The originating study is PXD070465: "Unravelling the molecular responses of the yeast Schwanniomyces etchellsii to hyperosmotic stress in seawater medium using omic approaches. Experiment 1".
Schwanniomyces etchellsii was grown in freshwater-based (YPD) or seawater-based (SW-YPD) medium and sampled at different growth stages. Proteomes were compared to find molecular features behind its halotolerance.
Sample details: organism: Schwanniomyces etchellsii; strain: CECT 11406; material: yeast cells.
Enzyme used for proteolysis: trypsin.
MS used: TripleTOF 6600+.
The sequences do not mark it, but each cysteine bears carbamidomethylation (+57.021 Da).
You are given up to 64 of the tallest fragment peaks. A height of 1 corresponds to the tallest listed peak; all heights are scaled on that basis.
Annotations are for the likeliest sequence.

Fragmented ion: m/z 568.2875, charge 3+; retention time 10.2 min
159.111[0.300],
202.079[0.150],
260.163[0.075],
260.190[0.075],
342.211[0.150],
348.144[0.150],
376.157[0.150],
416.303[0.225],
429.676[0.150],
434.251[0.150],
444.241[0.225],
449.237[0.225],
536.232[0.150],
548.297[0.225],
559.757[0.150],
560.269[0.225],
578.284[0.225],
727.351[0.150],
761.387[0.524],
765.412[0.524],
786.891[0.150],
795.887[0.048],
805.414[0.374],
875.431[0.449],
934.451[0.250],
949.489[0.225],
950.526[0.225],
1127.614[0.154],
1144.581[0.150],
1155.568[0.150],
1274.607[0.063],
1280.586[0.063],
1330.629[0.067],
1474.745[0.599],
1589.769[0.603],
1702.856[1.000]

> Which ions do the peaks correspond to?
449.237 y4; 548.297 y5; 805.414 y7; 934.451 y8; 1144.581 y10; 1474.745 y13; 1589.769 y14; 1155.568 b10; 578.284 b10^2; 1702.856 prec

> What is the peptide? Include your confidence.
1) IDDSKPIEEQVSSQK (confident, 99%)